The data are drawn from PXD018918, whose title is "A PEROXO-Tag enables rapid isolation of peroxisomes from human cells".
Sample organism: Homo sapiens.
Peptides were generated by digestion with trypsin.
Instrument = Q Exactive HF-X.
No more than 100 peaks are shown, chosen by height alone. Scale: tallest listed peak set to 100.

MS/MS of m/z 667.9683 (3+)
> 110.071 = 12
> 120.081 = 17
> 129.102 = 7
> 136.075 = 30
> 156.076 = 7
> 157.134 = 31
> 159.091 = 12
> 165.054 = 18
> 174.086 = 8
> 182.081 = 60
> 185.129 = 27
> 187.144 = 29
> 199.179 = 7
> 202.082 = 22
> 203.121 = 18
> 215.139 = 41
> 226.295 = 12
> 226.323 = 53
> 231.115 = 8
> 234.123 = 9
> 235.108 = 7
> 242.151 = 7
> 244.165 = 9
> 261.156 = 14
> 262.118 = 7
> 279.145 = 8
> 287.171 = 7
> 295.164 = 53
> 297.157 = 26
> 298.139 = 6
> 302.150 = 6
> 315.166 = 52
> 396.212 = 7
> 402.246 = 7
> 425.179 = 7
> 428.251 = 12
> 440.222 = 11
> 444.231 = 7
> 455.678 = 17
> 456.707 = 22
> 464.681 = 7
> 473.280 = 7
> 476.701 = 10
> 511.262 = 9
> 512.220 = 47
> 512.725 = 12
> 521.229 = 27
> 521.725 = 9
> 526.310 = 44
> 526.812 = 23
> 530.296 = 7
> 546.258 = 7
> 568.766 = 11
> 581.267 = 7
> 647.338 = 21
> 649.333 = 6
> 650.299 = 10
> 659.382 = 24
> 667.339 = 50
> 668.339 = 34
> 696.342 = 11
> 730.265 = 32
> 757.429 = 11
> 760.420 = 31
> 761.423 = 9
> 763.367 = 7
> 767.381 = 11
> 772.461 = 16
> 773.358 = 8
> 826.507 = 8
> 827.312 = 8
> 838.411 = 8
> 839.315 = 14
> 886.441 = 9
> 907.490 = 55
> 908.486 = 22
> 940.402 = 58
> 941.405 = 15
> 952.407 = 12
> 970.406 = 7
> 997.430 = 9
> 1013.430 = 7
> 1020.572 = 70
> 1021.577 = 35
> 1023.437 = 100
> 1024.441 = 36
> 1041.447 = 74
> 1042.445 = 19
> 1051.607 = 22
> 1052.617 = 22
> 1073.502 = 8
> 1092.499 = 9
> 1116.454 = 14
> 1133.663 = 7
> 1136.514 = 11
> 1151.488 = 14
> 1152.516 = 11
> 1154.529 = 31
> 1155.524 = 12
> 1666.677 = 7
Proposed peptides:
- MVAAATNNLC[+45.9877]EAANAAVQGH [90%]
Monoisotopic mass: 2000.8867 Da
Share of listed intensity explained: 7%
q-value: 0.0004
Protein's organism: Homo sapiens
Observed mass: 2000.883 Da
Peak labels:
156.076: y1
440.222: y4
511.262: y5
696.342: y7
767.381: y8
838.411: y9
1116.454: y11
231.115: b2
302.150: b3
444.231: b5
773.358: b8
886.441: b9
203.121: a2
110.071: imm(H)